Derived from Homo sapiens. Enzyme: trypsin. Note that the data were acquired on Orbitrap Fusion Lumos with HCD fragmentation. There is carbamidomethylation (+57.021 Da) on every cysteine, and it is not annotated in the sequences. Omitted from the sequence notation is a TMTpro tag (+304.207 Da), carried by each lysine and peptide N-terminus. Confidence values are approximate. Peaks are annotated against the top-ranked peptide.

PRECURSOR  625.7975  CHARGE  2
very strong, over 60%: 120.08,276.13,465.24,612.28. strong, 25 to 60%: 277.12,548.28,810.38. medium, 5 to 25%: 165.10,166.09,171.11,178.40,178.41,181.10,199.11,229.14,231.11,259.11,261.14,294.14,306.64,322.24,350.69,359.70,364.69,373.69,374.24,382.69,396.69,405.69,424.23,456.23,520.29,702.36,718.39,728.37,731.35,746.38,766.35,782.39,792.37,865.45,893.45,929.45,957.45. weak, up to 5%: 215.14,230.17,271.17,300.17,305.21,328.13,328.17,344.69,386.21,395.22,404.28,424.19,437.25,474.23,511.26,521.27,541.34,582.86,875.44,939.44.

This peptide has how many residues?
Length: 7 residues.

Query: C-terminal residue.
That is phenylalanine (F).

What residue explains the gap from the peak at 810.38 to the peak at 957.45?
They sit 147.07 apart, and that matches phenylalanine (F) (residue mass 147.07).

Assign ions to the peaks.
612.28,b2+
120.08,immonium F
465.24,b1+
276.13,y2-H2O+
277.12,y2-NH3+
810.38,b4+
548.28,b2-CH4SO+
746.38,b4-CH4SO+
792.37,b4-H2O+
171.11,internal PT-CO
181.10,internal PT-H2O
957.45,b5+
929.45,a5+
166.09,y1+
782.39,a4+
893.45,b5-CH4SO+
294.14,y2+
199.11,internal PT
437.25,a1+
474.23,internal PTFQ
424.19,y3-NH3+
305.21,tag ion
939.44,b5-H2O+

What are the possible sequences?
CM[+15.9949]PTFQF
Posterior probability: 99%
Runners-up: none